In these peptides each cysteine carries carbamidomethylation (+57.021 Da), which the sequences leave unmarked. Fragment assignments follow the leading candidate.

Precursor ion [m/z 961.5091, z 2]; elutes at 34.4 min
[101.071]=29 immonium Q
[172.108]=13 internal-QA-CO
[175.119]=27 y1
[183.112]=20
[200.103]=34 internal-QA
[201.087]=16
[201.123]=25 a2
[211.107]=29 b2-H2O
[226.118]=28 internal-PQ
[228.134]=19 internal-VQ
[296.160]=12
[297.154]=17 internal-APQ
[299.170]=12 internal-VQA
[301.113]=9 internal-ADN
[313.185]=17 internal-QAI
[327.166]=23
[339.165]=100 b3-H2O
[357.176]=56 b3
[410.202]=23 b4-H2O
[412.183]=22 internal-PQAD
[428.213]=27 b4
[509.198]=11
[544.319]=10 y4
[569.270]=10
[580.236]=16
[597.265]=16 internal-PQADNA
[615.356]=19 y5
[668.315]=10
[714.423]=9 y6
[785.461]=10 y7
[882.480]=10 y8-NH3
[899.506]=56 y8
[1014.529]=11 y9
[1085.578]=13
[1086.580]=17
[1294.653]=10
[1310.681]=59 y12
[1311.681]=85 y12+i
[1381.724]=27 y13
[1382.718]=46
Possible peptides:
- EVQAIAPQADNAVAQQLR, 99%
Elemental formula: C81H136N26O28
Mass error: +1.0 ppm
Intensity explained: 80%
Backbone bonds with an ion: 11 of 17
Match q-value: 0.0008
Taxon: Actinosynnema pretiosum
Stretches of unproven order: E1-Q3, P7-A9, Q15-L17

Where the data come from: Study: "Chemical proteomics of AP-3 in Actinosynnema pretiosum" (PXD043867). Organism(s): Actinosynnema pretiosum. Mycelial lysate incubated with probe, UV 365 nm crosslinking, click to biotin-azide, streptavidin enrichment, on-bead trypsin digestion, TMT 126 (dead-YNE) / 127 (QG-YNE) labelling; nanoLC PepMap C18, Orbitrap Fusion Lumos. Recorded for this sample: strain: ATCC 31280; material: mycelium cell lysate; genotype: wild type; extract: photoaffinity probe pull-down, streptavidin enrichment; tmt mix: dead-YNE control probe (126) and QG-YNE AP-3 probe (127). Digestion of the proteins employed trypsin. Note that the data were acquired on Orbitrap Fusion Lumos with HCD fragmentation.